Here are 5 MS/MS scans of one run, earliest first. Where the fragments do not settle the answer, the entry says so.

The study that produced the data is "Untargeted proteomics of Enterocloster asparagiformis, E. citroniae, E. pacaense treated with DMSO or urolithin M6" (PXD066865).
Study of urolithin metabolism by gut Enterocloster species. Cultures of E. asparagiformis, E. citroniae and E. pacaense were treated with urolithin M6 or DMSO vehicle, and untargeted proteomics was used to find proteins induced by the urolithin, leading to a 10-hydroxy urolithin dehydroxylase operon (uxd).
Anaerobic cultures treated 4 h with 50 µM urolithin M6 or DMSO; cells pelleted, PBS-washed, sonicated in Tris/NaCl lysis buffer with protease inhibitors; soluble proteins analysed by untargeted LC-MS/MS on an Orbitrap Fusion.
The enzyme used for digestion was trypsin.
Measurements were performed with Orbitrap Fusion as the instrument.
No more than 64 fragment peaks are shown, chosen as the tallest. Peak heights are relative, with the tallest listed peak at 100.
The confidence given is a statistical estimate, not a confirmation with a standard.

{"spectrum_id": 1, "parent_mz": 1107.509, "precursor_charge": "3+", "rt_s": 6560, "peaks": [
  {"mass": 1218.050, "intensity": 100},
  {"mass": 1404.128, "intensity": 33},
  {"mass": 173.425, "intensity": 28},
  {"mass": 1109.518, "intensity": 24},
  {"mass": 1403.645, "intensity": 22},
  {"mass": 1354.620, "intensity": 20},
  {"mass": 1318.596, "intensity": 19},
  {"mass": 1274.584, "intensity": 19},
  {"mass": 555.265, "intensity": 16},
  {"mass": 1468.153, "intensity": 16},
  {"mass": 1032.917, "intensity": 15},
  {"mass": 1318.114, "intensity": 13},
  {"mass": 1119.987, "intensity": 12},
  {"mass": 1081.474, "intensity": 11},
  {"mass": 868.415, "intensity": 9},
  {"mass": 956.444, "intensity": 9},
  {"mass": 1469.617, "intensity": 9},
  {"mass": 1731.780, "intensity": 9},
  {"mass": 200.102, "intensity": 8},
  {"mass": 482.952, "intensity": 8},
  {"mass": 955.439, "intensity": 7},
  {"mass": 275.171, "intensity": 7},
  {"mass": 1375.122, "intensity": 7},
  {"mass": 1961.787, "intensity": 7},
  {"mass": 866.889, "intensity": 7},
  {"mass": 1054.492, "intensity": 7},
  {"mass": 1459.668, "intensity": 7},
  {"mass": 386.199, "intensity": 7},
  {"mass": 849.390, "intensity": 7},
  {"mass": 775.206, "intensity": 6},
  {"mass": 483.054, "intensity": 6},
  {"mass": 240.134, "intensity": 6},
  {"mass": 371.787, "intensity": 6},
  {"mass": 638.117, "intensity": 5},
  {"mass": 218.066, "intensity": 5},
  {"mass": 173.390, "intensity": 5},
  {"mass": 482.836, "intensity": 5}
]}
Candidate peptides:
1. VSAQEGNSLPVSAFSDYVDGSTPS[Formyl]GSSAYEKR (confidence 0.15)
2. VSAQEGNSLPVSAFSDYVDGSTPSGSS[Formyl]AYEKR (confidence 0.10)
3. VSAQEGNSLPVSAFSDYVDGSTPSGS[Formyl]SAYEKR (confidence 0.10)
These differ only in where the modification sits.
Assigned peaks (first sequence):
1218.05 → y23^2
1109.52 → y10
1403.65 → y27^2
1354.62 → y13
1274.58 → y24^2
555.27 → y10^2
1468.15 → y28^2
1318.11 → y25^2
1119.99 → y21^2
868.42 → b9-H2O
1731.78 → y16
200.10 → internal AQ
1375.12 → y26^2
1459.67 → y28-NH3^2
386.20 → b4
240.13 → b3-H2O

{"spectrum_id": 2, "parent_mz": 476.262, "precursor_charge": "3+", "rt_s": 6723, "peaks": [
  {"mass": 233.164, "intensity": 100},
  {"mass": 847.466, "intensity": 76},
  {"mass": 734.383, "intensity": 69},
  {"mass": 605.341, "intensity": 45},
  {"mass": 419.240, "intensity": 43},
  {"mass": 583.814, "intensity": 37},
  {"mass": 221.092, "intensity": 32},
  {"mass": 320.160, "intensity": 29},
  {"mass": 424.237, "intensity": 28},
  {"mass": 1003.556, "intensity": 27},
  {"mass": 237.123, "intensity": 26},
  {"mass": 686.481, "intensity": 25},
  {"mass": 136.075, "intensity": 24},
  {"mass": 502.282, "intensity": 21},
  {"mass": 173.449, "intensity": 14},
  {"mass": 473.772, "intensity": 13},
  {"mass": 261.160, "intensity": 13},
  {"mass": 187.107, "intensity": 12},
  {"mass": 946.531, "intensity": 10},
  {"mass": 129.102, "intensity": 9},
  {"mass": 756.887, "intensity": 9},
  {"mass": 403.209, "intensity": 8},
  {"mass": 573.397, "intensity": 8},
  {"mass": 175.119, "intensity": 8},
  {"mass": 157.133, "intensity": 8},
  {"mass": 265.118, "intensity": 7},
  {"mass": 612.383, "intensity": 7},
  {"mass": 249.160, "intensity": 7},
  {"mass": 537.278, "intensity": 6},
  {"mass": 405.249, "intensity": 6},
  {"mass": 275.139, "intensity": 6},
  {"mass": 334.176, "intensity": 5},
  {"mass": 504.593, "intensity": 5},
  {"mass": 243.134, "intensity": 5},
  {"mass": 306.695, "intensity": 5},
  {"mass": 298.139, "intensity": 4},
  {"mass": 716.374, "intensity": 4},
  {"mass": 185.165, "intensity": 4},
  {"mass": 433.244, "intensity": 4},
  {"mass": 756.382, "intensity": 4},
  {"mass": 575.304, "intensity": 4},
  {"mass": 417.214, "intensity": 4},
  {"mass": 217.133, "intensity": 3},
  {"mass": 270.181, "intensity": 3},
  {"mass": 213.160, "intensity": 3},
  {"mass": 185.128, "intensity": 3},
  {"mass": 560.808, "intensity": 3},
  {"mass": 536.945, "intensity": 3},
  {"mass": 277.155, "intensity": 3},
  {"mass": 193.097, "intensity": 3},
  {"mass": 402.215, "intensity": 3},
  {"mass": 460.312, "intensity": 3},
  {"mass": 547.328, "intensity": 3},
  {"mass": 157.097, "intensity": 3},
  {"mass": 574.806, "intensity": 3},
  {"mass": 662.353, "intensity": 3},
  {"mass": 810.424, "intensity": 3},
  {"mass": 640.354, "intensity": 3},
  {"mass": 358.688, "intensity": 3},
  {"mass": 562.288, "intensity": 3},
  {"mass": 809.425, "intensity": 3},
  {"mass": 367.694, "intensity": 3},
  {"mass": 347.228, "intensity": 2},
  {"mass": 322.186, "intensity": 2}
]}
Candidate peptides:
1. FIYGVLEK[Carboxymethyl]PFR (confidence 0.75)
Assigned peaks:
233.16 → a2
847.47 → y6
734.38 → y5
605.34 → y4
419.24 → y3
583.81 → y9^2
221.09 → internal YG
320.16 → internal YGV
424.24 → y6^2
1003.56 → y8
136.08 → imm Y
502.28 → y8^2
473.77 → y7^2
261.16 → b2
946.53 → y7
129.10 → internal GV-CO
175.12 → y1
249.16 → internal IY-CO
334.18 → internal IYG
243.13 → internal LE
716.37 → y5-H2O
185.17 → internal VL-CO
433.24 → internal IYGV
575.30 → y9-NH3^2
270.18 → internal GVL
213.16 → internal VL
277.16 → internal IY
193.10 → internal YG-CO
402.22 → y3-NH3
157.10 → internal GV
574.81 → y9-H2O^2
640.35 → y10^2
358.69 → y5-H2O^2
367.69 → y5^2
322.19 → y2

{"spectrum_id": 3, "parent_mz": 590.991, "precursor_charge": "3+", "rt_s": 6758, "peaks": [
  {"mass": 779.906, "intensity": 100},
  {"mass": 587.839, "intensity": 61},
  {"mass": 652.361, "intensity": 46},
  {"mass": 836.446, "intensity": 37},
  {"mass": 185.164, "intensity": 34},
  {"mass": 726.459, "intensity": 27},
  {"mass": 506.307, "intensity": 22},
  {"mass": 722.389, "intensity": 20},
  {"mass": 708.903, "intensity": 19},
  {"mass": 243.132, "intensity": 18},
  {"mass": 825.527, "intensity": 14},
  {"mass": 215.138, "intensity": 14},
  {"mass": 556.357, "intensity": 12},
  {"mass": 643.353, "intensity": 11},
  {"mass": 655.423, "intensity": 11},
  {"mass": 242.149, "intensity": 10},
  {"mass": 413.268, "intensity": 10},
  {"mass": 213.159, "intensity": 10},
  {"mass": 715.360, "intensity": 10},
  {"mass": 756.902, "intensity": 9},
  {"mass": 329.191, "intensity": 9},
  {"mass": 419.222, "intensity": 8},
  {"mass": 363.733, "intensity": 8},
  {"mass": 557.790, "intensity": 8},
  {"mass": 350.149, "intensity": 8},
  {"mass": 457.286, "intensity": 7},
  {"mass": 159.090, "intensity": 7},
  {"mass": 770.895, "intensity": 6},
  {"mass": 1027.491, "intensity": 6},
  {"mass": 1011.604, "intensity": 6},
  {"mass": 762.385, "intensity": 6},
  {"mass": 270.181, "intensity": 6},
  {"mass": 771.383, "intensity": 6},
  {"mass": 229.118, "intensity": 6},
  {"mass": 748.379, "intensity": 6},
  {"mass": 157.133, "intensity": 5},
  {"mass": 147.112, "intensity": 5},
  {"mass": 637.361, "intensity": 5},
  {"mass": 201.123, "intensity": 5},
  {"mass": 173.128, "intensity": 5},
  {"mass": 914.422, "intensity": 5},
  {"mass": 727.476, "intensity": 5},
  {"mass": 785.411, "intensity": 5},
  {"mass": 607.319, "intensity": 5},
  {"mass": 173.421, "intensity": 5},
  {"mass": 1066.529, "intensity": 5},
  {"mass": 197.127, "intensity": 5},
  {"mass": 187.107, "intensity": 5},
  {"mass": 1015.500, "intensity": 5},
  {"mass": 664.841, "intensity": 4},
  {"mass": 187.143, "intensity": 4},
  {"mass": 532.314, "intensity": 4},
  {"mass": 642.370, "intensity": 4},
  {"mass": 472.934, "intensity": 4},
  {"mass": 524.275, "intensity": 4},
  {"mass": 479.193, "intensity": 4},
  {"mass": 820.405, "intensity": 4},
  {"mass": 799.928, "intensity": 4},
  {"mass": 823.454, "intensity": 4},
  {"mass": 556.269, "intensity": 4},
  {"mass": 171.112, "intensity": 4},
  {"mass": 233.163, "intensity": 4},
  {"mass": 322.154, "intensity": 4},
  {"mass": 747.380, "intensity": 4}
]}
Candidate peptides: unidentified

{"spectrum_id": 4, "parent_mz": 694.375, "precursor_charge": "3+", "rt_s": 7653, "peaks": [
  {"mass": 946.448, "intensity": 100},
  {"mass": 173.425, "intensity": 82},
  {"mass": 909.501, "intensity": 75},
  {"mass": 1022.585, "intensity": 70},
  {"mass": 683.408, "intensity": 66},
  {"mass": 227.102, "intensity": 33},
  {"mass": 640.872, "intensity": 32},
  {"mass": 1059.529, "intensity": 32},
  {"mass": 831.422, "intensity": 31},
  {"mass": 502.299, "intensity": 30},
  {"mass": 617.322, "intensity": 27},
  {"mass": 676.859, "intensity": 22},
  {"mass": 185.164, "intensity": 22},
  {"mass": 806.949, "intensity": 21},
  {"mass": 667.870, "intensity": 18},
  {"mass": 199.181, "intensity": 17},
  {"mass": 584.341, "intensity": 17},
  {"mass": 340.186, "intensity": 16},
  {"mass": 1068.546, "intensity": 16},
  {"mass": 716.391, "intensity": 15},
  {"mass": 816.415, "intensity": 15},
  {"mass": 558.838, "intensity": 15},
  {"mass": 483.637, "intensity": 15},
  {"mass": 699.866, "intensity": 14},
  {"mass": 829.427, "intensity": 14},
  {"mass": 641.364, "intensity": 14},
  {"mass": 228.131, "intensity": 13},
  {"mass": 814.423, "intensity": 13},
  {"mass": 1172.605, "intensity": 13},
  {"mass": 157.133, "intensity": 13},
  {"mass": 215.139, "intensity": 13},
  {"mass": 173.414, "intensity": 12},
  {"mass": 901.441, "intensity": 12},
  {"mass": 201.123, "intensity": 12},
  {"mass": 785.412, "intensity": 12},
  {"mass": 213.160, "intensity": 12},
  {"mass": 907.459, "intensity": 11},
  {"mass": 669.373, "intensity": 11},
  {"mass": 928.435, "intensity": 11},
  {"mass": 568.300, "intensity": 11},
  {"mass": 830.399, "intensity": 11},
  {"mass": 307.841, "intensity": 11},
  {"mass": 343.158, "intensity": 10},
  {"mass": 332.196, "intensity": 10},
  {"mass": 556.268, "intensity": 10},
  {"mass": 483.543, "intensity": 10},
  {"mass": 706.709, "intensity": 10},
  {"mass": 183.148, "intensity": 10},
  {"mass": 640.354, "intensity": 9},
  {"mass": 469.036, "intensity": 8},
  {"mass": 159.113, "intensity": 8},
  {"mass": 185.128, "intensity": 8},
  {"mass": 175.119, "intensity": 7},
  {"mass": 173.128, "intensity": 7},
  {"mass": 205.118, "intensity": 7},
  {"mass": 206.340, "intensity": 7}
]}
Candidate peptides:
1. KIDQVVPEIIDS[Formyl]VDGLNAK (confidence 0.90)
Assigned peaks:
946.45 → y9
909.50 → b8
1022.59 → b9
683.41 → b6
227.10 → internal PE
1059.53 → y10
831.42 → y8
502.30 → y5
617.32 → y6
584.34 → b5
340.19 → b3-NH3
716.39 → y7
699.87 → y13^2
1172.61 → y11
201.12 → y2-NH3
928.44 → y9-H2O
568.30 → internal PEIID
332.20 → y3

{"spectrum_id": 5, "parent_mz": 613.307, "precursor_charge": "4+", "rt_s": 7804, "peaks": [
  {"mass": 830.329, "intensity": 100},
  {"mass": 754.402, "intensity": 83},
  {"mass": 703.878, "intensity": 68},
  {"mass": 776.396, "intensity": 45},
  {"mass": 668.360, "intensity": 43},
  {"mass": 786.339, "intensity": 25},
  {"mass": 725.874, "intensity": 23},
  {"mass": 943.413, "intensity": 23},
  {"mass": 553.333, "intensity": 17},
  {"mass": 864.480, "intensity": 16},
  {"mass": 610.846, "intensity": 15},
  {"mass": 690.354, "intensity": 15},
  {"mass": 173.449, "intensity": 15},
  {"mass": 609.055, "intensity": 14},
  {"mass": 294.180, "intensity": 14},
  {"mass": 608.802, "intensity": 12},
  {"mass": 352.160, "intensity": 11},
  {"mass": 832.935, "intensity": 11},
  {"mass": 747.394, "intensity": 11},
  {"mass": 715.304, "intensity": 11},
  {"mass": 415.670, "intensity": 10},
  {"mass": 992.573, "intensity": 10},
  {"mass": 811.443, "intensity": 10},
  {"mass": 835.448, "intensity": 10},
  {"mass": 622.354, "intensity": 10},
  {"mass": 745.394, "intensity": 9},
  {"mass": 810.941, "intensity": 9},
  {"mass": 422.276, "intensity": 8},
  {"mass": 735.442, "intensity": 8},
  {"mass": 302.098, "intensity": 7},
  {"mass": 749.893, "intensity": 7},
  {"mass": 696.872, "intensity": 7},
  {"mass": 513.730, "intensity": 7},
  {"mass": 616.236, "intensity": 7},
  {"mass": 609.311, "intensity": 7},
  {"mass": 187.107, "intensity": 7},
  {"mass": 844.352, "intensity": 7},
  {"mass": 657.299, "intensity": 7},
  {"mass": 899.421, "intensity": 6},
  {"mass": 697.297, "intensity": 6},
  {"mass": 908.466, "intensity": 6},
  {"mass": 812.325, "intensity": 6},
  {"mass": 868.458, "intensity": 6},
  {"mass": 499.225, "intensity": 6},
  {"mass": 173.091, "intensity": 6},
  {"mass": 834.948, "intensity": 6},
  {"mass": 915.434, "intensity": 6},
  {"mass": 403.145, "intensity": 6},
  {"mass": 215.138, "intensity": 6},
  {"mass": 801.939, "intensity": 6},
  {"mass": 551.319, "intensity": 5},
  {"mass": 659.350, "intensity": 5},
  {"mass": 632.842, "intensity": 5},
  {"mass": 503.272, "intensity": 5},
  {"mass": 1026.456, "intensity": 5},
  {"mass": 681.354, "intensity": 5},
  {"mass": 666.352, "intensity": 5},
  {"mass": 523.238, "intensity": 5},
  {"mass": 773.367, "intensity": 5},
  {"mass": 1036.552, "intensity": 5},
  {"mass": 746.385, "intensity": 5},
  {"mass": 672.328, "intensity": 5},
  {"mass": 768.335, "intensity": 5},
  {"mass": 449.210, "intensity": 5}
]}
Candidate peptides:
1. GVHFDTELTADDLKELADK[Carboxymethyl]FK (confidence 0.45)
2. GVHFDTELTADDLK[Carboxymethyl]ELADKFK (confidence 0.10)
These differ only in where the modification sits.
Assigned peaks (first sequence):
776.40 → y13^2
786.34 → b7
725.87 → y12^2
690.35 → y11^2
609.06 → precursor-NH3^4
294.18 → y2
608.80 → precursor-H2O^4
832.94 → y14^2
302.10 → internal ADD
609.31 → precursor-NH3^4 13C
657.30 → b6
899.42 → b8
908.47 → y7
499.23 → internal VHFD
403.15 → internal TADD
632.84 → y10^2
681.35 → y11-H2O^2
666.35 → y5
1036.55 → y8
768.34 → b7-H2O